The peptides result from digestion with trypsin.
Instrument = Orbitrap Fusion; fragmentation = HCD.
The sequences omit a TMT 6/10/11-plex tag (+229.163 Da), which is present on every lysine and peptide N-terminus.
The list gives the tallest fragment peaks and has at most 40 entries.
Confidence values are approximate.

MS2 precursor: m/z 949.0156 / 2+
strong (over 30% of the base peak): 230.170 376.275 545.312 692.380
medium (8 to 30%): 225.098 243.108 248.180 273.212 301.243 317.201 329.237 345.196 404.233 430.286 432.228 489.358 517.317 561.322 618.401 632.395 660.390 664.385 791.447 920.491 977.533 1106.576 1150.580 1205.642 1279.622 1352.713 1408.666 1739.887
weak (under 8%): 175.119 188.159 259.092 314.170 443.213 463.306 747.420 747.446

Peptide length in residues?
It has 12 residues.

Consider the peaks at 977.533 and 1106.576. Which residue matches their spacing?
The match is glutamate (E): gap 129.043, residue mass 129.043.

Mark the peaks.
{"y1 +K": 376.275, "y2 +I": 489.358, "y3 +E": 618.401, "y4 +E": 747.446, "y6 +TE": 977.533, "y7 +E": 1106.576, "y8 +V": 1205.642, "y9 +F": 1352.713, "b1 +D": 345.196, "b2 +S": 432.228, "b3 +L": 545.312, "b4 +F": 692.380, "b5 +V": 791.447, "b6 +E": 920.491, "b8 +TE": 1150.580, "b9 +E": 1279.622, "b10 +E": 1408.666, "a1": 317.201, "a2": 404.233, "a3": 517.317, "a4": 664.385, "int(EE)": 259.092, "whole tag": 230.170}

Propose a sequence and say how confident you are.
DSLFVETEEEIK (prob. 99%)

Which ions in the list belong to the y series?
y1, y2, y3, y4, y6, y7, y8 and y9.

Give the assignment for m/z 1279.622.
The ion at m/z 1279.622 is b9, corresponding to the first 9 residues (DSLFVETEE), charge 1+.

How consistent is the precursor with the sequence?
Taking 949.0140 as the calculated m/z, the error equals +1.7 ppm.

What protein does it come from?
AT07595p (Ktch, Q8T4B2), residues 347 to 358.